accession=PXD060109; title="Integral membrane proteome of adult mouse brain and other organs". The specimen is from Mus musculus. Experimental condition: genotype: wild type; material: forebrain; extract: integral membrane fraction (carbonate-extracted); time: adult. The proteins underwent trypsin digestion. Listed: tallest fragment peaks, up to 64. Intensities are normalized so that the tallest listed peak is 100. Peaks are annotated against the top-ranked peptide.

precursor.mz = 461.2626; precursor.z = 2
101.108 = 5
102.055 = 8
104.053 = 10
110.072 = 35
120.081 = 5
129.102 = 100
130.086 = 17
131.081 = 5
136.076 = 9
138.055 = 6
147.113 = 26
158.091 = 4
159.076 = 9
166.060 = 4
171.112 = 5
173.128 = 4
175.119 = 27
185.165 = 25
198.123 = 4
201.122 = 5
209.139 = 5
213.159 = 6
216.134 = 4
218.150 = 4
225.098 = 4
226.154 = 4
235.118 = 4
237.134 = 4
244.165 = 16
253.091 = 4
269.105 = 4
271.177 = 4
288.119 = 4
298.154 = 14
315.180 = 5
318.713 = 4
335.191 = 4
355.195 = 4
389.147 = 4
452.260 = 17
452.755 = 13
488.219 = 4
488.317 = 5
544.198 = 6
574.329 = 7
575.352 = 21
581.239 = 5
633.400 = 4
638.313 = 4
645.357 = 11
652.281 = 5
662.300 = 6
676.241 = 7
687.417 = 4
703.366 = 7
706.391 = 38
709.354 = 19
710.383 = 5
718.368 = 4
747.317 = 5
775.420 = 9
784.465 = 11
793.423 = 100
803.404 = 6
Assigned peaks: y1+ = 175.119 | y4+ = 488.317 | y5+ = 575.352 | y6+ = 706.391 | y7+ = 793.423 | b2+ = 216.134 | y1-NH3+ = 158.091 | y2-NH3+ = 271.177 | y7-H2O+ = 775.420 | b2-H2O+ = 198.123 | a1+ = 101.108 | parent-H2O++ = 452.260 | Imm-M = 104.053
Candidates, best first: {"KSMSTVIR": "99%"}
Elemental formula: C38H72N12O12S
Precursor mass error: -0.7 ppm
Backbone bonds with an ion: 5 of 7
Precursor neutral mass: 920.511 Da
Order not shown by the fragments: T5-I7